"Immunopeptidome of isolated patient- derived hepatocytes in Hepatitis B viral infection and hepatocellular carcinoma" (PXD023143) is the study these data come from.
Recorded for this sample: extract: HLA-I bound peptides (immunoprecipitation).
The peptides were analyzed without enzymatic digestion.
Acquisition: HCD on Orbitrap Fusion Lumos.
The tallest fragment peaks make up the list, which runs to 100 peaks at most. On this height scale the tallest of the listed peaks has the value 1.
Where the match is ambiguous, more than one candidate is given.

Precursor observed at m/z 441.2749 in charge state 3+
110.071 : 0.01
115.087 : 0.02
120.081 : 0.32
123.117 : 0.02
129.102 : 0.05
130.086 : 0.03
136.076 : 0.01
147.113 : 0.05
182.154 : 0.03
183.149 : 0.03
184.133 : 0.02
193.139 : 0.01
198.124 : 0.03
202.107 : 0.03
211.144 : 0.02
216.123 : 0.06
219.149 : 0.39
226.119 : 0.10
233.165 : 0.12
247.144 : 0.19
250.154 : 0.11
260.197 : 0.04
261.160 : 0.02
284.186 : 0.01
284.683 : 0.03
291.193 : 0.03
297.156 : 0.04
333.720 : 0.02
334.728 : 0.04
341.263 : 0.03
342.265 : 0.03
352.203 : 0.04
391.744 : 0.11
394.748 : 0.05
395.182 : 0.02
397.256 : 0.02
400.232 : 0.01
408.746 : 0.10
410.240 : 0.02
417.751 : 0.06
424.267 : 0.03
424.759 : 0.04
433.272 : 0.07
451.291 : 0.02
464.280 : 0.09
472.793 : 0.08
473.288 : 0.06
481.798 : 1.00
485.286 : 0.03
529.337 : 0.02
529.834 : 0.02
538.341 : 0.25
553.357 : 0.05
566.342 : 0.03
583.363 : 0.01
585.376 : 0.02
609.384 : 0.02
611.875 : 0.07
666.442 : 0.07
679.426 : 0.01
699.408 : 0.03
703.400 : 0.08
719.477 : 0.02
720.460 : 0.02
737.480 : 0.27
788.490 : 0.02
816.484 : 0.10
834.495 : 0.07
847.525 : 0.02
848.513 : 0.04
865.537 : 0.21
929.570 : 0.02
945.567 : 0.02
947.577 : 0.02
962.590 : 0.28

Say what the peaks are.
imm. H = 110.07, imm. F = 120.08, y1-H2O = 129.10, y1-NH3 = 130.09, y1 = 147.11, int. LP-CO = 183.15, int. PQ-CO = 198.12, int. LP = 211.14, a2 = 219.15, int. PQ = 226.12, int. FL-CO = 233.17, b2 = 247.14, y2 = 260.20, int. FL = 261.16, int. PQA = 297.16, y5^2 = 333.72, y3 = 397.26, int. LPQA = 410.24, y7-NH3^2 = 424.76, y7^2 = 433.27, y8-NH3^2 = 473.29, y8^2 = 481.80, y9^2 = 538.34, y4 = 553.36, int. PQAIR = 566.34, y10^2 = 611.88, y5 = 666.44, int. PQAIRH = 703.40, y6 = 737.48, y7-NH3 = 848.51, y7 = 865.54, y8-NH3 = 945.57, y8 = 962.59

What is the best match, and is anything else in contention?
1. VFLPQAIRHLK, probability 99%

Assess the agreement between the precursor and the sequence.
The deviation from the calculated m/z of 441.2750 is -0.1 ppm.

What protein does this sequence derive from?
Speckle targeted PIP5K1A-regulated poly(A) polymerase (TUT1, Q9H6E5), residues 864 to 874.